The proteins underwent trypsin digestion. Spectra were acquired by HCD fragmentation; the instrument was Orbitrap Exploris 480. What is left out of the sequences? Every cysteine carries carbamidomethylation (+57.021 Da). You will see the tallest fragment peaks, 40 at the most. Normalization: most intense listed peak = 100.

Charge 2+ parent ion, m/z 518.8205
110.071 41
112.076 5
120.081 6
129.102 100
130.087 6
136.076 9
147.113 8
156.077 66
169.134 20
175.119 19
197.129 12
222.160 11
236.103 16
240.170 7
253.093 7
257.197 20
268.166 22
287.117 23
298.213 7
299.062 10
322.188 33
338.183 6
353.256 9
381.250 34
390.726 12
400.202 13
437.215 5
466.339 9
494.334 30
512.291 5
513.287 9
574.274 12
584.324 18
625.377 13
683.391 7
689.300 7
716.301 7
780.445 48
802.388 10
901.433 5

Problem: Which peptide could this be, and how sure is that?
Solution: KKPVALLMH (firm)

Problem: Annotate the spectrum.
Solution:
* 156.077 = y1
* 780.445 = y7
* 110.071 = H immonium
* 381.250 = internal-PVAL
* 494.334 = internal-PVALL
* 287.117 = y2
* 268.166 = internal-PVA
* 257.197 = b2
* 584.324 = y5
* 400.202 = y3
* 625.377 = internal-PVALLM
* 390.726 = y7++
* 513.287 = y4
* 240.170 = b2-NH3
* 298.213 = internal-ALL
* 683.391 = y6

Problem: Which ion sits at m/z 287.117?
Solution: Identity of m/z 287.117: y2 - the last 2 residues (MH), charge 1+.